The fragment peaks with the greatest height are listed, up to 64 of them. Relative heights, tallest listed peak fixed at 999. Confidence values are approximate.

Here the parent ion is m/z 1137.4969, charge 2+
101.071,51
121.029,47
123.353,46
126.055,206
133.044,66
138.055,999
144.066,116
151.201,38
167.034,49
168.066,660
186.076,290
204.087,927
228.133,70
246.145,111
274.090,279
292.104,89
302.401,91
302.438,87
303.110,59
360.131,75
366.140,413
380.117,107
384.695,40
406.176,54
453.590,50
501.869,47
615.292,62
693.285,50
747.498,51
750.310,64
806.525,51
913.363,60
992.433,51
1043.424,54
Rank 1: AAC[Carbamidomethyl]AQLNDFLQEYGTQ[Deamidated]GC[Carbamidomethyl]QV, likely, 80%; or AAC[Carbamidomethyl]AQLN[Deamidated]DFLQEYGTQGC[Carbamidomethyl]QV, long shot, 5%
Measured neutral mass: 2272.979 Da
Identified fragments for the first candidate: y2 246.145; y2-H2O 228.133; imm. C(cam) 133.044; y7 750.310; b6 615.292; y8 913.363; b3 303.110; y3 406.176; imm. Q 101.071; y6 693.285

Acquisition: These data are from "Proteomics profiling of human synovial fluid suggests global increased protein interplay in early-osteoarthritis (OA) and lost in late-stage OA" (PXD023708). Sample from Homo sapiens. Digestion protease: trypsin. The fragmentation method was HCD, and the measurements were made on Q Exactive HF-X.